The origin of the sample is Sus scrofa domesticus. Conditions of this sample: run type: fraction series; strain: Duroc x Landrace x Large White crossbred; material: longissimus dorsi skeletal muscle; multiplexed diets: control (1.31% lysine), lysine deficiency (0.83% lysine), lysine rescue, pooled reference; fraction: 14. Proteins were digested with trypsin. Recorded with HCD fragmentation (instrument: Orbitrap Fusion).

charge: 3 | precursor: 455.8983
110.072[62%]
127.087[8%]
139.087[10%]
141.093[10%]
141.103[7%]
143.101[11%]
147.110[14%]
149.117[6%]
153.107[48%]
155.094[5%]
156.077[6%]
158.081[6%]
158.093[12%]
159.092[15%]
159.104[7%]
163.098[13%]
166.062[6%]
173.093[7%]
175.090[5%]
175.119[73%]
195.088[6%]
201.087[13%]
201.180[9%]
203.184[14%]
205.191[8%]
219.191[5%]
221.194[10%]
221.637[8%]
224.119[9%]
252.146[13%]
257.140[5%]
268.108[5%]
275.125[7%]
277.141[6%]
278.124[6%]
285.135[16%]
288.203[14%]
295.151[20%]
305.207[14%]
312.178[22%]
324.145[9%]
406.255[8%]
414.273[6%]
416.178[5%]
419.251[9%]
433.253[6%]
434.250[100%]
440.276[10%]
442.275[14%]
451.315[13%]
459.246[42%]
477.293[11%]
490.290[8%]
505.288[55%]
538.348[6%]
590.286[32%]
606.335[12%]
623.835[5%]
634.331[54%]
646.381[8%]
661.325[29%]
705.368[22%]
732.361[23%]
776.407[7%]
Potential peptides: {"[+304.2054]-EAEAAMFHR": 0.99}
Molecular formula: C52[13C]7H92N17[15N]O17S; Calculated mass: 1364.6814 Da; Mass error: -6.1 ppm; Intensity explained: 61%; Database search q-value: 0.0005; Species: Sus scrofa; Observed mass: 1364.673 Da; Residues the ladder does not order: none
Ions assigned: Imm-H at 110.072; y1-NH3 at 158.093; int AE-CO at 173.093; y1 at 175.119; int AE at 201.087; int FH-CO at 257.140; int FH at 285.135; y2-NH3 at 295.151; y2 at 312.178; a1 at 406.255; int MFH at 416.178; b1 at 434.250; y3 at 459.246; a2 at 477.293; b2 at 505.288; y4 at 590.286; a3 at 606.335; b3 at 634.331; y5 at 661.325; b4 at 705.368; y6 at 732.361; b5 at 776.407